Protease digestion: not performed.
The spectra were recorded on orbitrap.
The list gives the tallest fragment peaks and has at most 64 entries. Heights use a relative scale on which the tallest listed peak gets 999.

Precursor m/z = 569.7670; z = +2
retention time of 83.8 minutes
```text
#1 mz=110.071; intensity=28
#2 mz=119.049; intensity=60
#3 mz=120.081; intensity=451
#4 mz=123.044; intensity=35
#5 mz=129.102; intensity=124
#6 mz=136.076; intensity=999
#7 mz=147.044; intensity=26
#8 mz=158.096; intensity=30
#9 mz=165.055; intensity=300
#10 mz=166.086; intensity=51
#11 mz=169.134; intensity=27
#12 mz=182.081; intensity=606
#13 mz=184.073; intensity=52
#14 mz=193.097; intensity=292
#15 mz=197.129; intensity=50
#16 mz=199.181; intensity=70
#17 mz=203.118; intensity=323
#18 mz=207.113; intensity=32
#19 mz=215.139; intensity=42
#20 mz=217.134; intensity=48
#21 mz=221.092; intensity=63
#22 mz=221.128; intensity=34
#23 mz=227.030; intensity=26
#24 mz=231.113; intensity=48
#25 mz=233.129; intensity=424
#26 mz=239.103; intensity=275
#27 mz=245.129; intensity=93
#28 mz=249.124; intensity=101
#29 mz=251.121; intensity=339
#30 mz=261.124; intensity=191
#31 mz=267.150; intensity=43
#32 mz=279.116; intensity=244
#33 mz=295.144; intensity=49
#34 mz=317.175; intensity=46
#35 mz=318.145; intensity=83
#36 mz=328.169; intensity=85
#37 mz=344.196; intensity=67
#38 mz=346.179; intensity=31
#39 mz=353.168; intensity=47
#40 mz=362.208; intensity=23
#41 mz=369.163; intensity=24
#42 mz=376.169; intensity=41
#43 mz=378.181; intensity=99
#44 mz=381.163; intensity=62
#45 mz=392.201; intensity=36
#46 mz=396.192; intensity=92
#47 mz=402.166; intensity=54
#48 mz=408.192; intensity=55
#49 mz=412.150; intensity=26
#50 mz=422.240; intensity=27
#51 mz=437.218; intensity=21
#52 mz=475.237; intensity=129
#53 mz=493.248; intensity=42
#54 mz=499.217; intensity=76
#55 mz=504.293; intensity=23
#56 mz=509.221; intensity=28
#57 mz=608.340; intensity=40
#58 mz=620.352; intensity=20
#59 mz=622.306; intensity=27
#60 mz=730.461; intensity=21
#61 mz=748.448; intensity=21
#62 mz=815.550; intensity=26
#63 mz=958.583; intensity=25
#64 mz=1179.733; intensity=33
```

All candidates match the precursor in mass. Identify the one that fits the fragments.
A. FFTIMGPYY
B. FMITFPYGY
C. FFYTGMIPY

The answer is FMITFPYGY, option B.

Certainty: 99%
Ion assignments:
120.081,imm(F)
136.076,imm(Y)
182.081,y1
197.129,internal-IT-H2O
215.139,internal-IT
217.134,internal-FP-CO
221.092,y2-H2O
221.128,internal-TF-CO
231.113,internal-TF-H2O
233.129,internal-PY-CO
239.103,y2
245.129,internal-FP
249.124,internal-TF
251.121,a2
261.124,internal-PY
279.116,b2
318.145,internal-PYG
328.169,internal-MIT-H2O
344.196,internal-ITF-H2O
346.179,internal-MIT
362.208,internal-ITF
392.201,b3
402.166,y3
408.192,internal-FPY
475.237,b4-H2O
493.248,b4
499.217,y4
622.306,b5-H2O